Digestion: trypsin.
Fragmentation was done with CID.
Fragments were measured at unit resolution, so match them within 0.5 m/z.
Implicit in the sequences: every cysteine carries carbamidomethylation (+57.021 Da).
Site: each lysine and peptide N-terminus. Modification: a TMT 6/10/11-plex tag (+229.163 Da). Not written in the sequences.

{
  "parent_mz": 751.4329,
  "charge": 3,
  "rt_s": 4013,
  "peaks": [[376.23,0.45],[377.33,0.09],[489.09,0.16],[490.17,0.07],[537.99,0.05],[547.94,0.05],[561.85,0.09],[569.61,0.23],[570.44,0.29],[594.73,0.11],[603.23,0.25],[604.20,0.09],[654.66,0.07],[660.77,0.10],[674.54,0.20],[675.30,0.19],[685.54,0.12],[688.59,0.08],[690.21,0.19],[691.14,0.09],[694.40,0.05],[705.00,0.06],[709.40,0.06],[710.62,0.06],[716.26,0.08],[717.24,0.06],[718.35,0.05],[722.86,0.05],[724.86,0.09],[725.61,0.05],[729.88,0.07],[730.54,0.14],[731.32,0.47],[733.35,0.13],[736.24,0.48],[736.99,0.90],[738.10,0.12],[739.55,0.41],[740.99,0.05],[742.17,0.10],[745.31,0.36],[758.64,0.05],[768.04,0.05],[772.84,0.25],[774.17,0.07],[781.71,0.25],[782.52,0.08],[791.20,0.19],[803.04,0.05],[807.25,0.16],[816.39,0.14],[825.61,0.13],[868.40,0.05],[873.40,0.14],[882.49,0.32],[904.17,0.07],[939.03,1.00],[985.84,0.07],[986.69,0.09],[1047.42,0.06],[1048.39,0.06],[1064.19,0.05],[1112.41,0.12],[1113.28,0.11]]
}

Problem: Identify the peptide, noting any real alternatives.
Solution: {"QHQIPLELCLTSNIK": "high, 99%"}

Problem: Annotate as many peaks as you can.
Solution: 376.23 y1; 377.33 y1 13C; 489.09 y2; 490.17 y2 13C; 594.73 b8^2+; 603.23 y3; 604.20 y3 13C; 674.54 b9^2+; 690.21 y4; 691.14 y4 13C; 731.32 b10^2+; 736.24 b4; 745.31 precursor-H2O^3+; 772.84 b11-H2O^2+; 781.71 b11^2+; 791.20 y5; 816.39 b12-H2O^2+ or b5-NH3; 825.61 b12^2+; 873.40 b13-H2O^2+; 882.49 b13^2+; 939.03 b14^2+